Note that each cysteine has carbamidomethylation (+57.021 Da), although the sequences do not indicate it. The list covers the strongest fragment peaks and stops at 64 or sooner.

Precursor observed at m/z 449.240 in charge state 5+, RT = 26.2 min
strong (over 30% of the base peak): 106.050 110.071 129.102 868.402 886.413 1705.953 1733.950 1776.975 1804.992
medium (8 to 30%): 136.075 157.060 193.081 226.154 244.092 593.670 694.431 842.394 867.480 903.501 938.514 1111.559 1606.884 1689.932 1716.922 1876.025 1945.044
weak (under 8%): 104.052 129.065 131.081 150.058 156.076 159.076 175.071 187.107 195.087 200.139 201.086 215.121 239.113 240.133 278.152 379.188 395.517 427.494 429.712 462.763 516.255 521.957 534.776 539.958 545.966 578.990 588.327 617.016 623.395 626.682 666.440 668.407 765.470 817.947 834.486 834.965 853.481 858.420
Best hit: HGFREGTTPKPKRAAVAASSSS
P(correct): 0.90
Mods: none
Formula: C95H156N32O31
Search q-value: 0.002
Source protein: Large ribosomal subunit protein eL37 (RPL37, P61927)
Location: 76-97
Order taken from the database: H1-G2, F3-T8, P9-K10, P11-A14
Peak identities:
mz,ion
106.050,y1+
110.071,immonium H
131.081,internal-GT-CO
159.076,internal-GT
175.071,y2-H2O+
193.081,y2+
195.087,b2+
226.154,internal-PK
521.957,b14+++
623.395,internal-PKRAAV
817.947,b15++
858.420,a8+
867.480,b16++
868.402,b8-H2O+
886.413,b8+
938.514,b18++
1111.559,b10+
1705.953,a16+
1716.922,b16-NH3+
1733.950,b16+
1804.992,b17+
1876.025,b18+
1945.044,b19-H2O+

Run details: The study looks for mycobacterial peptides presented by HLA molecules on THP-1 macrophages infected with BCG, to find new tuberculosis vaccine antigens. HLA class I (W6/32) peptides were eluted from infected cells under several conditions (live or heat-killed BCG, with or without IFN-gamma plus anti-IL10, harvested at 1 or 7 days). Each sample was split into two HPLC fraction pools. Sample conditions: organism: Homo sapiens infected with Mycobacterium bovis BCG; strain: THP-1; material: macrophage-like cells (PMA-differentiated); treatment: infection with BCG-GFP; extract: HLA class I-bound peptides (W6/32 immunoprecipitation); fraction: pooled even HPLC fractions. Which protease was used? None; the peptides were measured undigested. What were the spectra measured on? Orbitrap Fusion Lumos.